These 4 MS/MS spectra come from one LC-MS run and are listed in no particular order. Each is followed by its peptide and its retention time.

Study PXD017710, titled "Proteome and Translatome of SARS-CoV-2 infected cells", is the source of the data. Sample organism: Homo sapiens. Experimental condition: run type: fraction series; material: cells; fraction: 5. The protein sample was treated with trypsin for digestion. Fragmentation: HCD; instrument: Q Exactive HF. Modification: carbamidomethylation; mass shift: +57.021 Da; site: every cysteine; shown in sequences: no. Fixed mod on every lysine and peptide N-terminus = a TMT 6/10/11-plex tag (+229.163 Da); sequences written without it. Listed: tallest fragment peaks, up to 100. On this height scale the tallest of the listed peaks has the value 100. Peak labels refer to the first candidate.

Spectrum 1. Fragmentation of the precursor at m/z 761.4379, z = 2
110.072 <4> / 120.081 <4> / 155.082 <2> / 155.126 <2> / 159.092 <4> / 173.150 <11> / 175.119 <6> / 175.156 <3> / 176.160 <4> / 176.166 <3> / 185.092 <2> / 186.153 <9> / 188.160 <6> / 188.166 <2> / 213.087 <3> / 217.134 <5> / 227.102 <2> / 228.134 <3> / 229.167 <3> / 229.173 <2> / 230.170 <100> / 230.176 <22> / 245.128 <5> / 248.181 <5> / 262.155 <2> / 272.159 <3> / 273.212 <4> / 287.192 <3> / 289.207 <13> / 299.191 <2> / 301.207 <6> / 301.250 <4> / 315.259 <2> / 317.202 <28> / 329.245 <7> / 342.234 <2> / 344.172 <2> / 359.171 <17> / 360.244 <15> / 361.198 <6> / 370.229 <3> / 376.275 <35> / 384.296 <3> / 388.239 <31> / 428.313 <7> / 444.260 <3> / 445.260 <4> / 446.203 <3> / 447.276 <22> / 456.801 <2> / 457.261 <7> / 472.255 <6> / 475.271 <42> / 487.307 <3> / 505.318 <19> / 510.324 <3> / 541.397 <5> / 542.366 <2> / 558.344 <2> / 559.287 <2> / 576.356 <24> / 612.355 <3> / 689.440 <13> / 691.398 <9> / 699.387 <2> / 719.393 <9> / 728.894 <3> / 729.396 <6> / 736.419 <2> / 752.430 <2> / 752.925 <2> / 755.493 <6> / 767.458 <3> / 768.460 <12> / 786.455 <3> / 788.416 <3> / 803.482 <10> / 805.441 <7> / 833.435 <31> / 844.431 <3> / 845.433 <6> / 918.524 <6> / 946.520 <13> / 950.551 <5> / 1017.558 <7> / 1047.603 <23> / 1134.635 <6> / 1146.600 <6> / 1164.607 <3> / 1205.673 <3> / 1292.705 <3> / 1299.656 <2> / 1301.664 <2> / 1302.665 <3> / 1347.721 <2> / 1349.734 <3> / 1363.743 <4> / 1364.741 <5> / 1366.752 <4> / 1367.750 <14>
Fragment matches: 376.28 y1, 505.32 y2, 576.36 y3, 689.44 y4, 803.48 y5, 950.55 y6, 1047.60 y7, 1134.64 y8, 1205.67 y9, 317.20 b1, 388.24 b2, 475.27 b3, 719.39 b5, 833.44 b6, 946.52 b7, 1017.56 b8, 1146.60 b9, 487.31 y2-H2O, 558.34 y3-H2O, 786.46 y5-NH3, 370.23 b2-H2O, 457.26 b3-H2O, 289.21 a1, 360.24 a2, 447.28 a3, 691.40 a5, 805.44 a6, 918.52 a7, 752.43 precursor-H2O^2, 752.93 precursor-NH3^2, 185.09 SP internal, 217.13 PF-CO internal, 228.13 NL internal, 245.13 PF internal, 359.17 PFN internal, 446.20 SPFN internal, 472.26 PFNL internal, 120.08 immonium F, 230.17 whole tag
Best match: SASPFNLAEK 0.99
Elution time: 72.7 minutes

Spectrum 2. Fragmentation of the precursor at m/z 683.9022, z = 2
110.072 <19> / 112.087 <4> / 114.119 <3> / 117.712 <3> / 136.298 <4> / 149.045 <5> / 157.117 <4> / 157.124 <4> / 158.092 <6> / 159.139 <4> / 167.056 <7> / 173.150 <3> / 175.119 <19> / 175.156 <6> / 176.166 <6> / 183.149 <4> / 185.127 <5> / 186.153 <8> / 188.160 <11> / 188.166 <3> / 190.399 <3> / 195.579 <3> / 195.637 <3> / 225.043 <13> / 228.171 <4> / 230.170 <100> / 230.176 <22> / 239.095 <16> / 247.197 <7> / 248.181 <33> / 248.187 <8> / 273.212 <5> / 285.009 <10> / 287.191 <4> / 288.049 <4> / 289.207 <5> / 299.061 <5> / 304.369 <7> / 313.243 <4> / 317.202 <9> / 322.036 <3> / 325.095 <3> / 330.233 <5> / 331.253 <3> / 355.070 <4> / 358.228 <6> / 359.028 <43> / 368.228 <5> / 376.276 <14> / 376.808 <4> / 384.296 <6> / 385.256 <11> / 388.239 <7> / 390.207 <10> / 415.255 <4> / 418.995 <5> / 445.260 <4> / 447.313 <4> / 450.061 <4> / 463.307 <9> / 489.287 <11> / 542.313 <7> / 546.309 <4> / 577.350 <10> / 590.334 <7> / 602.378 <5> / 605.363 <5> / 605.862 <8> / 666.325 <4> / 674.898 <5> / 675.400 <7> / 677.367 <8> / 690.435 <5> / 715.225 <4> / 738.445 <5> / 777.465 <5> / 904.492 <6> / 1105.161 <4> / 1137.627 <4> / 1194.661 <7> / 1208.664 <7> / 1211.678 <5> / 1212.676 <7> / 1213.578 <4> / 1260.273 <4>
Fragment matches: 376.28 y1, 463.31 y2, 577.35 y3, 690.44 y4, 777.47 y5, 317.20 b1, 388.24 b2, 489.29 b3, 590.33 b4, 677.37 b5, 904.49 b7, 289.21 a1, 674.90 precursor-H2O^2, 230.17 whole tag, 675.40 precursor-H2O^2 iso1
Best match: SATTSLNSK 0.99
Elution time: 25.0 minutes

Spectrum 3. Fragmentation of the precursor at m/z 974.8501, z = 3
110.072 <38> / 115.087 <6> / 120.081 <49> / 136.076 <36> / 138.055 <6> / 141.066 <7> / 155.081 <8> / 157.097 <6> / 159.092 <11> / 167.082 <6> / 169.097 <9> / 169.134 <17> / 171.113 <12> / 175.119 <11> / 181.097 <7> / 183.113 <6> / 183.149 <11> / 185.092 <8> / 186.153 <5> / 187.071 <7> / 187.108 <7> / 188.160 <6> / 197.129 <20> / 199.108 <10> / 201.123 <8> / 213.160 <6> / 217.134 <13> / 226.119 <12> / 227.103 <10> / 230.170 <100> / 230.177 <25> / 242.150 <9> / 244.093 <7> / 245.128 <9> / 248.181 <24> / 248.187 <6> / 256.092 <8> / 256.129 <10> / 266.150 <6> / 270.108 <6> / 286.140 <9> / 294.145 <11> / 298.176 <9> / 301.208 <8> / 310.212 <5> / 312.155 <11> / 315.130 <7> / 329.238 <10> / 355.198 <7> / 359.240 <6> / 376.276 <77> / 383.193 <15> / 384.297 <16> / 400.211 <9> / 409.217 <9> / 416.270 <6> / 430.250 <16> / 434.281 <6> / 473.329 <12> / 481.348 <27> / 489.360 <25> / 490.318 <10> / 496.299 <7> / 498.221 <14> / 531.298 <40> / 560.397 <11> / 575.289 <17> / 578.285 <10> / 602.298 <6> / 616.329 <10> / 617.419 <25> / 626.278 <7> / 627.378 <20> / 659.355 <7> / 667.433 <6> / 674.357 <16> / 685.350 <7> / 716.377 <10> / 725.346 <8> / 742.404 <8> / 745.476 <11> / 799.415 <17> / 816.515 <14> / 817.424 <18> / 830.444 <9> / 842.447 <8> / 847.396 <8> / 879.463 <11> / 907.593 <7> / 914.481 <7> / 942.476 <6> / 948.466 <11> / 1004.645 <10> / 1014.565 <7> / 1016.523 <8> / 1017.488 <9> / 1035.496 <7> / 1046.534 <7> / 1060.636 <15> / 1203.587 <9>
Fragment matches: 376.28 y1, 489.36 y2, 560.40 y3, 617.42 y4, 745.48 y5, 816.52 y6, 1060.64 y8, 329.24 b1, 416.27 b2, 531.30 b3, 659.36 b5, 716.38 b6, 817.42 b7, 948.47 b8, 1035.50 b9, 799.42 b7-H2O, 1017.49 b9-H2O, 1203.59 b11-H2O, 242.15 GAL internal, 244.09 N[Deamidated]GA internal, 286.14 VAD internal, 120.08 immonium F, 230.17 whole tag
Best match: VSN[Deamidated]GAGTMSVSLVADENPFAQGALK 0.99
Elution time: 126.1 minutes

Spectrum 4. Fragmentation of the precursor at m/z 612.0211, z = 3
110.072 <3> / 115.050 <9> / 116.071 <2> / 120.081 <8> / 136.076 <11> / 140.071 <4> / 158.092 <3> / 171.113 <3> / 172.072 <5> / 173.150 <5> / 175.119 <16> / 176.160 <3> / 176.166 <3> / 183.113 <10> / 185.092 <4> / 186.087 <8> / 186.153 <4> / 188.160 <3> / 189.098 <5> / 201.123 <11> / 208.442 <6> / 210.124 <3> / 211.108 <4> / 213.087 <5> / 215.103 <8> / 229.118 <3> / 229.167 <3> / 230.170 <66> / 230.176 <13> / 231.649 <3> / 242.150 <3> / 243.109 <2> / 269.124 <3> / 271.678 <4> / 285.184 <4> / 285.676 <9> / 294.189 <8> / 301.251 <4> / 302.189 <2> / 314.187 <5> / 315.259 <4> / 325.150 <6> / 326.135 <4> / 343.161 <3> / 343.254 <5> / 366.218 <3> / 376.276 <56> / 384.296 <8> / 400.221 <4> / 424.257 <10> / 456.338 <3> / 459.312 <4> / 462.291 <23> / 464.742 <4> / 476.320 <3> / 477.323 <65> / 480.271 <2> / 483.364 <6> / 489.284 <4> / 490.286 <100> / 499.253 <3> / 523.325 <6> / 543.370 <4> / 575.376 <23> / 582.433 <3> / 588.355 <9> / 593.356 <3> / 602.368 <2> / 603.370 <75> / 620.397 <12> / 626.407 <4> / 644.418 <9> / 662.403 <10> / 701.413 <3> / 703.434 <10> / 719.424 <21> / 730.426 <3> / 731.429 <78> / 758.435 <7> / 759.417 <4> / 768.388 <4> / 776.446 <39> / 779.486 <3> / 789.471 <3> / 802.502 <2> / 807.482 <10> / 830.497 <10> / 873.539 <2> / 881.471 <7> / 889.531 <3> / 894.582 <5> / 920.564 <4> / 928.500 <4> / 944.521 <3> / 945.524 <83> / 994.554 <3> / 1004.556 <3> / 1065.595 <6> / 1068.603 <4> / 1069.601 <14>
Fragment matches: 376.28 y1, 477.32 y2, 662.40 y4, 719.42 y5, 776.45 y6, 889.53 y7, 1004.56 y8, 490.29 b2, 603.37 b3, 731.43 b4, 830.50 b5, 945.52 b6, 459.31 y2-H2O, 588.36 y3-NH3, 294.19 y3-H2O^2, 701.41 y5-H2O, 758.44 y6-H2O, 759.42 y6-NH3, 928.50 b6-NH3, 462.29 a2, 575.38 a3, 703.43 a4, 802.50 a5, 115.05 GG internal, 158.09 GQ-CO internal, 171.11 IG internal, 172.07 GGG internal, 186.09 GQ internal, 201.12 DI-CO internal, 215.10 VD internal, 229.12 DI internal, 242.15 IQ internal, 243.11 GGQ internal, 343.16 QVD internal, 136.08 immonium Y, 230.17 whole tag
Best match: PYIQVDIGGGQTK 0.99
Elution time: 81.6 minutes